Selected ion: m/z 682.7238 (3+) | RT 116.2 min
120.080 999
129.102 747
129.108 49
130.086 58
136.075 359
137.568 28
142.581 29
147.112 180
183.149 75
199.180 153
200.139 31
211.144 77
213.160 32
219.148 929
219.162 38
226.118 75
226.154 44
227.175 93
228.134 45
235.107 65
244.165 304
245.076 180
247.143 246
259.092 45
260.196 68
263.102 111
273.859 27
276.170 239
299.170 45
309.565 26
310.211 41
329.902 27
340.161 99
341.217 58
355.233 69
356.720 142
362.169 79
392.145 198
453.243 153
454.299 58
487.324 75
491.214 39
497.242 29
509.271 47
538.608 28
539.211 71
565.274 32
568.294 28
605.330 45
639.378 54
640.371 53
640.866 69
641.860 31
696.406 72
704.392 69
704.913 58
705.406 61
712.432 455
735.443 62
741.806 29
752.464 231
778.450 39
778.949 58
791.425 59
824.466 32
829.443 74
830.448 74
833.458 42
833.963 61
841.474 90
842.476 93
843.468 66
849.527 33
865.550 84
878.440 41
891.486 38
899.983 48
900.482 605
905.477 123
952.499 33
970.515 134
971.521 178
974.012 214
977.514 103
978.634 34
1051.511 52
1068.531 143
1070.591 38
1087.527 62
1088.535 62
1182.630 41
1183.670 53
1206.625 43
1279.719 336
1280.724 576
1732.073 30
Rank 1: IIQVLNALLYNSVDFVPK
Certainty: 99%
PTMs: none | Elemental formula: C97H156N22O26 | Precursor error: -3.2 ppm | Explained intensity: 36% | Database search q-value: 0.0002 | Protein: histidine kinase (NVIE_026350, A0A060HK76) | Protein's organism: Nitrososphaera viennensis | Neutral mass: 2045.150 Da
Peaks accounted for:
- 120.080: immonium F
- 129.102: y1-H2O+
- 130.086: y1-NH3+
- 136.075: immonium Y
- 147.112: y1+
- 199.180: a2+
- 226.154: y2-H2O+
- 227.175: b2+
- 244.165: y2+
- 299.170: internal LNA
- 341.217: internal IQV
- 355.233: b3+
- 453.243: y8++
- 454.299: b4+
- 605.330: y5+
- 704.392: y6+
- 735.443: b7-NH3+
- 752.464: b7+
- 791.425: y7+
- 865.550: b8+
- 905.477: y8+
- 978.634: b9+
- 1051.511: y9-NH3+
- 1068.531: y9+
Probable second peptide in the scan: VFDEFKPLVEEPQNLIK (3+, m/z 682.37): b2+ 247.143, y2+ 260.196, b3+ 362.169, y4+ 487.324, b4+ 491.214, y6+ 712.432, y7+ 841.474, y8+ 970.515, y11+ 1279.719

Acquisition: The sample under study is from Nitrososphaera viennensis EN76. The study investigates the subunit composition and structure of the archaeal ammonia monooxygenase (AMO) complex. This dataset holds the in-gel DSSO cross-linking of the AMO band cut from a blue-native PAGE gel of Nitrososphaera viennensis membrane extracts, one sample measured with and without FAIMS at several compensation voltages. Recorded for this sample: strain: EN76; material: membrane protein complex (ammonia monooxygenase band); treatment: DSSO cross-linking; medium: freshwater medium with ammonium chloride and pyruvate, continuous culture; extract: DDM membrane extract, BN-PAGE band 7. Enzyme: trypsin. Data were collected with HCD fragmentation on Q Exactive HF.